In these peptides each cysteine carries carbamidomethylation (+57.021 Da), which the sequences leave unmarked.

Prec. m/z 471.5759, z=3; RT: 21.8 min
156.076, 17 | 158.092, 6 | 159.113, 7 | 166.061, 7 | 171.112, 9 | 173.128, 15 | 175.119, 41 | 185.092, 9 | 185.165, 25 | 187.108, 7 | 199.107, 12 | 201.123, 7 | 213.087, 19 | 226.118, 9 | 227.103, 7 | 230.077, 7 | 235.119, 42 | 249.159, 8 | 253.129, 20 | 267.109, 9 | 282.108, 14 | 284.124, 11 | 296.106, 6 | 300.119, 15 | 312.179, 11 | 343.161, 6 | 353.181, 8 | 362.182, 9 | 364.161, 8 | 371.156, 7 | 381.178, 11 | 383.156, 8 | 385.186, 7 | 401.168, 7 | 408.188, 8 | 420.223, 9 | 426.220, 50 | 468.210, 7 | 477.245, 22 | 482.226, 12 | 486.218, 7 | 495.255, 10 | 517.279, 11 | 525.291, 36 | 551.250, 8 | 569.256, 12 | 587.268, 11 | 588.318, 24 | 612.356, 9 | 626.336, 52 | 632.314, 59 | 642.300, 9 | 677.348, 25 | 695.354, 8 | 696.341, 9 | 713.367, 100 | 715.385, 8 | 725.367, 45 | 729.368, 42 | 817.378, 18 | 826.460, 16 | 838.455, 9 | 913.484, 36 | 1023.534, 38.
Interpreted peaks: y1 +R (175.12), y2 +H (312.18), y3 +N (426.22), y4 +V (525.29), y5 +T (626.34), y6 +S (713.37), y7 +I (826.46), y8 +S (913.48), b2 +TP (199.11), b4 +DS (401.17), b6 +VS (587.27), y1-NH3 (158.09), y6-H2O (695.35), y6-NH3 (696.34), b4-H2O (383.16), b5-H2O (482.23), b6-H2O (569.26), a2 (171.11), internal-PDS-H2O (282.11), internal-PDS (300.12), internal-PDSVS (486.22)
Hits:
1. TPDSVSISTVNHR, 0.99
Mods: none
Calculated monoisotopic mass: 1411.7056 Da
Mass error: +0.2 ppm
Share of listed intensity explained: 42%
Observed mass: 1411.706 Da
Residues the ladder does not order: T1-P2, D3-S4

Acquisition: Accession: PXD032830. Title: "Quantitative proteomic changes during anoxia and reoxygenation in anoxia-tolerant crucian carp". Sample details: organism: Carassius carassius. The protease here was trypsin. Acquisition was done on Q Exactive.